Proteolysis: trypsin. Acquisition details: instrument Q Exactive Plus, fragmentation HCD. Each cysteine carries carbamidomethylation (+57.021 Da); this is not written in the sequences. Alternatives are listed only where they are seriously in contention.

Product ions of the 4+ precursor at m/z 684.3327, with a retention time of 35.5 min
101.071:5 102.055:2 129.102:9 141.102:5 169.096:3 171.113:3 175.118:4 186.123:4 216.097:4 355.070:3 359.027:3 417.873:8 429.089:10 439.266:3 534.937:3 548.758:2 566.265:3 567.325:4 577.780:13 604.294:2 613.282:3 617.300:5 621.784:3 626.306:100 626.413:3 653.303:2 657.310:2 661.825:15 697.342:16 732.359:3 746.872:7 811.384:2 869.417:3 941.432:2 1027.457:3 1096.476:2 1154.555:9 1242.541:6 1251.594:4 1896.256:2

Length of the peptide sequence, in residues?
The peptide has 26 residues.

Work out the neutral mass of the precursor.
The calculation (m/z − 1.00728) × 4 returns 2733.302 Da.

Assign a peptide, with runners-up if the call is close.
GKGPVQDEESSQVAAPPTSHQTQAER
Probability: 0.99

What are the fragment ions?
626.306 [y11++] | 697.342 [y13++] | 661.825 [y12++] | 577.780 [y10++] | 1154.555 [y10] | 417.873 [y11+++] | 746.872 [y14++] | 1242.541 [b12] | 617.300 [y11-H2O++] | 101.071 [immonium Q] | 1251.594 [y11] | 186.123 [b2] | 216.097 [int. SQ] | 175.118 [y1] | 567.325 [b6] | 732.359 [y6] | 439.266 [b5] | 169.096 [b2-NH3] | 869.417 [y7] | 171.113 [int. VA] | 621.784 [b12++] | 1027.457 [b10] | 613.282 [b12-NH3++] | 102.055 [immonium E] | 1096.476 [b11-H2O] | 653.303 [y12-NH3++] | 604.294 [y5] | 548.758 [b11-H2O++] | 811.384 [b8]

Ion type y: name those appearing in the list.
y1, y5, y6, y7, y10, y11, y12, y13 and y14.

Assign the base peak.
You are looking at y11++ at m/z 626.306, which corresponds to the last 11 residues (PPTSHQTQAER), charge 2+.

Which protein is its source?
RING-type E3 ubiquitin transferase (MARPO_0012s0113, A0A2R6XJB6), residues 763 to 788.